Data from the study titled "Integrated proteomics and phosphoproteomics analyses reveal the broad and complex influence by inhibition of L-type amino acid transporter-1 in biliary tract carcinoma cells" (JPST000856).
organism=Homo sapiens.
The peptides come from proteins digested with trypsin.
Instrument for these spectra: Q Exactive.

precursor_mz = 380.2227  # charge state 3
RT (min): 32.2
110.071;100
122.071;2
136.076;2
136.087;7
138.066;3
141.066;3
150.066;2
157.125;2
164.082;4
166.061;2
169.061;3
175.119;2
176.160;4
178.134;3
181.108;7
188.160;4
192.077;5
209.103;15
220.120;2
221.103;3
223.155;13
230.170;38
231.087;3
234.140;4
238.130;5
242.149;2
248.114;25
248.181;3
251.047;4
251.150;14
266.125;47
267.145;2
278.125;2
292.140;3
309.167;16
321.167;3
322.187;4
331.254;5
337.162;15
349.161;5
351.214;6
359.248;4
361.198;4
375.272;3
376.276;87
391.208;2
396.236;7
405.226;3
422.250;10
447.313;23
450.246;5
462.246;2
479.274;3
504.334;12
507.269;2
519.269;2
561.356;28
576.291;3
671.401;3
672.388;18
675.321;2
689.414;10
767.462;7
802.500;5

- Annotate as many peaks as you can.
  376.276  y1+ +K[TMT6plex]
447.313  y2+ +A
504.334  y3+ +G
561.356  y4+ +G
689.414  y5+ +Q
802.500  y6+ +L
337.162  b4+
450.246  b5+ +L
359.248  y1-NH3+
672.388  y5-NH3+
675.321  b8-NH3+
309.167  a4+
422.250  a5+
181.108  AH-CO internal
209.103  AH internal
223.155  HL-CO internal
242.149  LQ internal
251.150  HL internal
266.125  GAH internal
322.187  AHL internal
110.071  H immonium
230.170  whole tag

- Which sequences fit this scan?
  AGAHLQGGAK[TMT6plex] - fairly confident, 95%